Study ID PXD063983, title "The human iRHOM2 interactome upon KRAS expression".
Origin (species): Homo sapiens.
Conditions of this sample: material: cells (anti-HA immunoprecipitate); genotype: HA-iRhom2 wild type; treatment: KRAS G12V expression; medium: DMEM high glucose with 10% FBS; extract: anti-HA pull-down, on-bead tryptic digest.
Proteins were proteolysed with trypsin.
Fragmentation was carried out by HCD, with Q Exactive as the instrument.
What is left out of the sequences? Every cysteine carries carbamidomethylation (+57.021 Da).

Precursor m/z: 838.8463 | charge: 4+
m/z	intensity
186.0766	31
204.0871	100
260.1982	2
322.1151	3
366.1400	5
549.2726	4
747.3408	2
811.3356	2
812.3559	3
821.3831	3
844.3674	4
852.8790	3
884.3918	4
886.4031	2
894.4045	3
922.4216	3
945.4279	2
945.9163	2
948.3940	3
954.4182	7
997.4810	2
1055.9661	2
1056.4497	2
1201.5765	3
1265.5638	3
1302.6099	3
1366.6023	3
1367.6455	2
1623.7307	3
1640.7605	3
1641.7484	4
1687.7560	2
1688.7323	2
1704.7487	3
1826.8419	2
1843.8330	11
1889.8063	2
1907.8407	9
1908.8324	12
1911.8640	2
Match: SNHTGFLHM(+15.99)DCEIK, glycosylated (about 1648 Da of glycan, composition uncertain), probable, 90%
Measured neutral mass: 3351.356 Da
Peak annotations:
oxonium HexNAc-H2O	186.0766
oxonium HexNAc	204.0871
y2	260.1982
b3-NH3	322.1151
oxonium HexHexNAc	366.1400
y4	549.2726
y6-CH4SO	747.3408
y6	811.3356
Y4(3+)	812.3559
Y0(2+)	852.8790
y7-CH4SO	884.3918
y7	948.3940
Y1(2+)	954.4182
y8-CH4SO	997.4810
Y2(2+)	1055.9661
y10-CH4SO	1201.5765
y10	1265.5638
y11-CH4SO	1302.6099
y11	1366.6023
Y0	1704.7487
Y1	1907.8407
Y1 M+1	1908.8324